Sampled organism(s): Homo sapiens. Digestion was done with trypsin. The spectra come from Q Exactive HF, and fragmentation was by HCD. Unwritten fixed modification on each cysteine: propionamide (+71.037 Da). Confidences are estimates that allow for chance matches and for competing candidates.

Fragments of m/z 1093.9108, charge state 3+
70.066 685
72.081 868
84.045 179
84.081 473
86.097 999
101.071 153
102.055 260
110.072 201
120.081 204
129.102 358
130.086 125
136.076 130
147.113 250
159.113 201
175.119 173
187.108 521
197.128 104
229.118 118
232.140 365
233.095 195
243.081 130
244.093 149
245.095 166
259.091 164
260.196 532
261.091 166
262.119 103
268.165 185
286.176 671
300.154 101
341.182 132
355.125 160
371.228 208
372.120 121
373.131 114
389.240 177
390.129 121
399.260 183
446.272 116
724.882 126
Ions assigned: imm. L/I (86.097); imm. V (72.081); imm. P (70.066); b3 (286.176); y2 (260.196); b2 (187.108); imm. K-NH3 (84.081); y1-H2O (129.102); imm. E (102.055); y1 (147.113); y3-H2O (371.228); a2 (159.113); imm. H (110.072); b3-H2O (268.165); b4 (399.260); imm. E-H2O (84.045); y3 (389.240); internal-PM(ox) (245.095); internal-PDK (341.182); imm. Y (136.076); b14++ (724.882); y1-NH3 (130.086); internal-VE (229.118); internal-VP (197.128); internal-AVE (300.154)
Candidate sequences: {"SVVLMSHLGRPDGVPM(ox)PDKYSLEPVAVELK": 0.60}